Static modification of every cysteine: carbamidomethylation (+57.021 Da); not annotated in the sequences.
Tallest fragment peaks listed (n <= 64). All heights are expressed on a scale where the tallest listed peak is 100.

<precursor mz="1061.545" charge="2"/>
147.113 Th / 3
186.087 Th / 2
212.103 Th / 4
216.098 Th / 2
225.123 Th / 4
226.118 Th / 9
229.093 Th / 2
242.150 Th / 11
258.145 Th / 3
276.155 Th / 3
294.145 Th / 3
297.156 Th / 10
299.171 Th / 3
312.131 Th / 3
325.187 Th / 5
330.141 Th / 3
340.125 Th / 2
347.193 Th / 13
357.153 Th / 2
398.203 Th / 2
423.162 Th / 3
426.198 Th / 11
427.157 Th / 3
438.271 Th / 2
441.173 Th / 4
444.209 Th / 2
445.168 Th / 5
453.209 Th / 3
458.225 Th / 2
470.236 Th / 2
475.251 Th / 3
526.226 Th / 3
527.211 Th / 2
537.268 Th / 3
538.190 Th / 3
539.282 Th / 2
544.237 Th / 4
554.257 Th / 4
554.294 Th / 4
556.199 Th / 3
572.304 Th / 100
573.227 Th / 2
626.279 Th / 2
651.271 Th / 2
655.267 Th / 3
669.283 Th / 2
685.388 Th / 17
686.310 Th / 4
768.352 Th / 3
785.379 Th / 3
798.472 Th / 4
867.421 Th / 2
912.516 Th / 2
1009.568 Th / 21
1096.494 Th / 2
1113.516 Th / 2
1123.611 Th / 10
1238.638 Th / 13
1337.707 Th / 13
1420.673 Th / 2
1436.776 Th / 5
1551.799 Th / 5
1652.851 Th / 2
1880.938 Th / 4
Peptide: IQGGNTDVVDNPNLLPQAEK, probability 99%
Mods: none
Elemental formula: C90H148N26O33
Matched intensity: 86%
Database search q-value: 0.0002
Protein match: Pyrimidine-nucleoside phosphorylase (Cthe_0678, A3DD84)
Position in protein: 315-334
Measured neutral mass: 2121.075 Da
Fragment annotation: y5+ (572.304), y9+ (1009.568), y6+ (685.388), y12+ (1337.707), y11+ (1238.638), y3+ (347.193), internal VDNP (426.198), b2+ (242.150), y10+ (1123.611), internal PQA (297.156), internal PQ (226.118), y14+ (1551.799), y13+ (1436.776), internal PNL (325.187), internal NP (212.103), b6-NH3+ (554.257), internal DNPN (441.173), b2-NH3+ (225.123), y5-H2O+ (554.294), b7+ (686.310), y7+ (798.472), y18+ (1880.938), b8-NH3+ (768.352), b3+ (299.171), y4+ (475.251), y2+ (276.155), y1+ (147.113), internal GGNT (330.141), b8+ (785.379), y2-H2O+ (258.145), b5-NH3+ (453.209), b9-NH3+ (867.421), y15+ (1652.851), internal PNLL (438.271), y8+ (912.516), b11+ (1113.516), internal QGGN (357.153), b14-NH3+ (1420.673), y4-NH3+ (458.225), b7-NH3+ (669.283), b11-NH3+ (1096.494), internal GGN (229.093), internal QG (186.087), b5+ (470.236), internal NT (216.098)

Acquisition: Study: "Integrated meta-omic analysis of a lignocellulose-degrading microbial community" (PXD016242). Recorded for this sample: organism: SEM1b microbial consortium (Ruminiclostridium thermocellum, Coprothermobacter proteolyticus, Methanothermobacter thermautotrophicus and others); material: cells from culture; medium: spruce cellulose medium; time: 23 h. Digested with trypsin. Data were collected with HCD fragmentation on Q Exactive.